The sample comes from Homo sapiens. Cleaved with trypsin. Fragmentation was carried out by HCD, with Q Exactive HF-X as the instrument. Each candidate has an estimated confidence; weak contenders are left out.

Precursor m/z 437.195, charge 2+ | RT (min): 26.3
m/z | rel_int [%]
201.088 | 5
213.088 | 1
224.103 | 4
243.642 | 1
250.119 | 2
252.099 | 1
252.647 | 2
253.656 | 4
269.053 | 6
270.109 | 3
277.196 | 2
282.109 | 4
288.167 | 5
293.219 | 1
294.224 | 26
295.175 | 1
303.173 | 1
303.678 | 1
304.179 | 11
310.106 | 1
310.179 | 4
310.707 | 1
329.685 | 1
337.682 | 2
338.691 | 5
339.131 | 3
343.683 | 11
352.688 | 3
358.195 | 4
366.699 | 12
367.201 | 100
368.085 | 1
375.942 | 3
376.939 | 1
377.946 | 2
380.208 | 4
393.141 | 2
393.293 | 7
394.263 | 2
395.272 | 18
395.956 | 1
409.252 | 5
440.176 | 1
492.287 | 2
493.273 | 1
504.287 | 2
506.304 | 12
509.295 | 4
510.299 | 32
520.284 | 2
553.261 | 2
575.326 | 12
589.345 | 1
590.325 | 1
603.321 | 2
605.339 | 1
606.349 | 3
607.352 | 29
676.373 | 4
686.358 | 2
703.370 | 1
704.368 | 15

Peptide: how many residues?
It contains 7 residues.

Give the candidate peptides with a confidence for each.
AES[+79.9663]PDLR[+6.0201]
Certainty: 99%

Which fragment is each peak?
294.224 y2; 704.368 y6-H3PO4; 506.304 y4; 575.326 y5-H3PO4; 288.167 y5-H3PO4++; 201.088 b2; 409.252 y3; 253.656 y4++; 270.109 b3-H3PO4; 352.688 y6-H3PO4++; 277.196 y2-NH3; 368.085 b3

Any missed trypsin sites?
Count: 0.

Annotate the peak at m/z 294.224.
The identity of the m/z 294.224 peak is y2: the last 2 residues (LR), charge 1+.

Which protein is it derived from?
Pre-mRNA 3'-end-processing factor FIP1 (FIP1L1, Q6UN15), residues 302 to 308.

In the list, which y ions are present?
y2, y3 and y4.